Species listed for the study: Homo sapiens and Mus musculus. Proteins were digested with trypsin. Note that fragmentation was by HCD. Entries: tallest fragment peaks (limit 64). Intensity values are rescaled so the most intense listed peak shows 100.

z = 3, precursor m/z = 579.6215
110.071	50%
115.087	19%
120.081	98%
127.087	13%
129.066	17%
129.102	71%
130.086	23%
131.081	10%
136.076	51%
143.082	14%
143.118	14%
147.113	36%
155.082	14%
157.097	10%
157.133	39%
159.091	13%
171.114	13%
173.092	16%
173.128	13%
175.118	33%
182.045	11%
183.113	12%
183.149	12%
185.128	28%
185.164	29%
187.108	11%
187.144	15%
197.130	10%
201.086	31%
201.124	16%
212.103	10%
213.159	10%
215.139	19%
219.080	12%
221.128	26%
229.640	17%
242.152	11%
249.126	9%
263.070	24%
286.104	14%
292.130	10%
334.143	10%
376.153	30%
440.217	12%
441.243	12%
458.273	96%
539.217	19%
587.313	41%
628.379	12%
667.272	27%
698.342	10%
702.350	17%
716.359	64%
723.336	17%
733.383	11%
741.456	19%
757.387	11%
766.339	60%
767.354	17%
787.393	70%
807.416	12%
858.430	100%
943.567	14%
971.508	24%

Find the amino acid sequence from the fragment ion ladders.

The precursor at m/z 579.6215 with charge 3+ has a neutral mass of 1735.843 Da.

The y ions, taken from the C-terminus, build up from water plus a proton (19.018):
y1 175.118: +156.100 = R
y 458.273: +283.155 = a stretch of undetermined residues
y 587.313: +129.040 = E
y 716.359: +129.046 = E
y 787.393: +71.034 = A
y 858.430: +71.037 = A
y 971.508: +113.078 = L/I
Going from the last y ion to the whole peptide (MH+): 765.34 = a stretch of undetermined residues

b series read N-terminus first; origin at a proton (1.007):
b2 263.070: +262.063 = a gap that fits D + M(+15.99), or M + M (order open)
b3 376.153: +113.083 = L/I
b4 539.217: +163.064 = Y
b5 667.272: +128.055 = Q
b6 766.339: +99.067 = V

Result: {262.063}LYQVLAAEE{283.155}R, incomplete where a mass is shown. Each L may be isoleucine.

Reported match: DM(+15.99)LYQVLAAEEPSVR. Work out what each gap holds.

The gap of 262.063 is DM(+15.99), calculated 262.062.
The gap of 283.155 is PSV, calculated 283.153.
Total: 1735.845 Da calculated, 1735.843 Da from the precursor.

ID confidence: 0.99
Annotation: internal-AA-CO (115.09) | Y immonium (136.08) | internal-AA (143.08) | internal-LA-CO (157.13) | internal-AE-CO (173.09) | y1 (175.12) | internal-LA (185.13) | internal-VL-CO (185.16) | internal-SV (187.11) | internal-AE (201.09) | internal-VL (213.16) | y4-NH3++ (221.13) | y4++ (229.64) | b2 (263.07) | internal-YQ (292.13) | b3 (376.15) | y4-NH3 (441.24) | y4 (458.27) | b4 (539.22) | y5 (587.31) | b5 (667.27) | y6-H2O (698.34) | y6 (716.36) | b6 (766.34) | y7 (787.39) | y8 (858.43) | y9 (971.51)